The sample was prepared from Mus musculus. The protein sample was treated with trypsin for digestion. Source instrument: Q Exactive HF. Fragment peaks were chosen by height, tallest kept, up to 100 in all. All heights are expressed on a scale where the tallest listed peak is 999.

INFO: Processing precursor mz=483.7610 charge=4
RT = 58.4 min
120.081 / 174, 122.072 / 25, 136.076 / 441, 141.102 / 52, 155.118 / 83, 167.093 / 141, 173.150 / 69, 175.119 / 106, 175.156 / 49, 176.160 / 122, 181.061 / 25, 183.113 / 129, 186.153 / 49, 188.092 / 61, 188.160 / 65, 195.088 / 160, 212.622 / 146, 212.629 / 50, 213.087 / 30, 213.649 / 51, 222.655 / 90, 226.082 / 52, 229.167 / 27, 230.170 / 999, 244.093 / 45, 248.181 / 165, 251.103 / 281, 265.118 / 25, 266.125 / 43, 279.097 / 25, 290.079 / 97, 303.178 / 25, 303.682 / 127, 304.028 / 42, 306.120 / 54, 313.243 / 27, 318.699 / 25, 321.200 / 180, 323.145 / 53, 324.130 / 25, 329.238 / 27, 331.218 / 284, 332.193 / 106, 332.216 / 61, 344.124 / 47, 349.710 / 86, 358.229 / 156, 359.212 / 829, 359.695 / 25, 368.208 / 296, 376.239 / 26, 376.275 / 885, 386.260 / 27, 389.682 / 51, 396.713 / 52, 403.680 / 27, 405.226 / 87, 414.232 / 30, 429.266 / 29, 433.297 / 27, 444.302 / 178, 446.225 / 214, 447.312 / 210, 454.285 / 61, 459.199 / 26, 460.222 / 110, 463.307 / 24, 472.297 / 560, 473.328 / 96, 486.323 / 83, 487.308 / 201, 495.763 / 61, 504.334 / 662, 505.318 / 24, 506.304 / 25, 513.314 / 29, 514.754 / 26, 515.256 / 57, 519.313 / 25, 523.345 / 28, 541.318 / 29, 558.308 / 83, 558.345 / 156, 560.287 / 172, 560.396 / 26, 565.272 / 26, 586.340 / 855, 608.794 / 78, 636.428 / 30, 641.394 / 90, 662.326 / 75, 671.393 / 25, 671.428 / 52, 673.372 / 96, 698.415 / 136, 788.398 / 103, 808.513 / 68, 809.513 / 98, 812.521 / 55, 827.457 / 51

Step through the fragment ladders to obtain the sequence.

Taking the precursor at m/z 483.7610 with its charge of 4+, we get a neutral mass of 1931.015 Da.

In the y series, reading runs from the C-terminus and begins at water plus a proton (19.018):
y1 376.275: +357.257 = K(+229.16)
y2 504.334: +128.059 = Q
y3 641.394: +137.060 = H
y4 698.415: +57.021 = G
y5 827.457: +129.042 = E
From: last y ion; to: whole peptide (MH+); difference: 1104.57 = unidentified residues

Take a proton (1.007) as the start and read the b series from the N-terminus:
b1 359.212: +358.205 = E with the terminal +229.16
b2 472.297: +113.085 = L/I
b3 586.340: +114.043 = N

From b 586.340, y 827.457 and the neutral mass: 519.23 = unidentified residues

Partial sequence: [TMT6plex]-ELN[gap 519.23]EGHQK[TMT6plex]. Read L as L or I.

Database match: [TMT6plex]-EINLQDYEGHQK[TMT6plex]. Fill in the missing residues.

LQDY accounts for the 519.23 gap (calc. 519.233).
The peptide's calculated mass is 1931.015 Da.

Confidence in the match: 0.99
Fragment matches: imm Y (136.076) | internal-GH-CO (167.093) | internal-GH (195.088) | cleaved tag (230.170) | internal-QD (244.093) | internal-DY-CO (251.103) | internal-HQ (266.125) | internal-DY (279.097) | internal-EGH-H2O (306.120) | y3++ (321.200) | internal-GHQ (323.145) | internal-EGH (324.130) | a1+ (331.218) | y4++ (349.710) | b1+ (359.212) | y1+ (376.275) | y5-H2O++ (405.226) | y5++ (414.232) | a2+ (444.302) | b2-H2O+ (454.285) | b2+ (472.297) | y2-H2O+ (486.323) | y2-NH3+ (487.308) | y6++ (495.763) | y2+ (504.334) | a3+ (558.345) | b3+ (586.340) | y8-NH3++ (608.794) | y3+ (641.394) | y4+ (698.415) | y5+ (827.457)
Another precursor seems to contribute: [TMT6plex]-QSDLDTLAK[TMT6plex] (3+), giving y2+ (447.312) | b3+ (560.287) | y3+ (560.396) | b4+ (673.372) | b5+ (788.398)